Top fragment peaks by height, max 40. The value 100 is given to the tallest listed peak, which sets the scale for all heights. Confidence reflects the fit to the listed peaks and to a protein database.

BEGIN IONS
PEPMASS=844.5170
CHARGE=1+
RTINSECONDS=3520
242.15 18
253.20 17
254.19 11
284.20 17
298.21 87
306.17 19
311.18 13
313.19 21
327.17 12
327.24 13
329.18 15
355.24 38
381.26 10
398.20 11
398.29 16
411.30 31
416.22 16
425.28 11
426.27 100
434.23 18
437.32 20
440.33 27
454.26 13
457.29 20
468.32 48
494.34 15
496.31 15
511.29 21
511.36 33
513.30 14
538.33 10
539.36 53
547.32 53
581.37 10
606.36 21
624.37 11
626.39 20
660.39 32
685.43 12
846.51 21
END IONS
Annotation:
306.17 y3 +SSL
434.23 y5 +GA
547.32 y6 +L
660.39 y7 +L
298.21 b3 +ALL
411.30 b4 +L
468.32 b5 +G
539.36 b6 +A
626.39 b7 +S
416.22 y5-H2O
440.33 a5
511.36 a6
242.15 int(LGA)
284.20 int(LLG)
329.18 int(LGAS)
355.24 int(LLGA)
ID: ALLLGASSL
Match probability: 99%
Next best: none in contention
PTMs: none | Formula: C38H69N9O12 | Calculated monoisotopic mass: 843.5066 Da | Error: +3.7 ppm | Matched intensity: 55% | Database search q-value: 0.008 | Source protein: Methylosome protein WDR77 (WDR77, Q9BQA1) | Species: Homo sapiens | Order not fixed by the main ion series: A1-L2, S8-L9

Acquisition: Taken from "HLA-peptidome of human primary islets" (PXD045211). The sample analysed here came from Homo sapiens. Conditions of this sample: material: pancreatic islets; clinical group: non-diabetic donor; treatment: none (untreated); extract: HLA class I-bound peptides (W6/32 immunoprecipitation). A protease was not used on the sample before the peptides were measured. The spectra were recorded on timsTOF SCP.